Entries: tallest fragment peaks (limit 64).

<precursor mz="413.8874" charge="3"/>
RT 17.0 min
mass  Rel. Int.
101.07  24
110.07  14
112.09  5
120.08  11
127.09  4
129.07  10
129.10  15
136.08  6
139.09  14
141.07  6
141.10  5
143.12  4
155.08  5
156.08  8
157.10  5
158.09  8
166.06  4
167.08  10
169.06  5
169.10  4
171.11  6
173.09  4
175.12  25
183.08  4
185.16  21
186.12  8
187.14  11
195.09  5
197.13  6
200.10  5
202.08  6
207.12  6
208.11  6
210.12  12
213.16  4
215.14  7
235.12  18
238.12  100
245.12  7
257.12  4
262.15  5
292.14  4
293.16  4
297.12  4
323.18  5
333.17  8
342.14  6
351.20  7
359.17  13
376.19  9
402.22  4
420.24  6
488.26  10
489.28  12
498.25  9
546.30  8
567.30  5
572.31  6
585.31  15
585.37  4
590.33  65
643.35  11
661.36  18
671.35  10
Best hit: VLGAQADPHGKF
Probability: 0.70
Alternative assignments: something else, 0.30
Observed mass: 1238.640 Da
Peaks accounted for: immonium Q at 101.07; immonium H at 110.07; immonium F at 120.08; a2 at 185.16; b2 at 213.16; y5++ at 293.16; y3 at 351.20; y4 at 488.26; y5 at 585.31

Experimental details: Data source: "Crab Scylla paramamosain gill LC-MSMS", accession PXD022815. Organism: Scylla paramamosain. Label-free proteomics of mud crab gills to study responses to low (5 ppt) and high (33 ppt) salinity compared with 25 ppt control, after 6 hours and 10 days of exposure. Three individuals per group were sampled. The proteins were cleaved with trypsin. How were the spectra acquired? On Orbitrap Fusion Lumos, using HCD.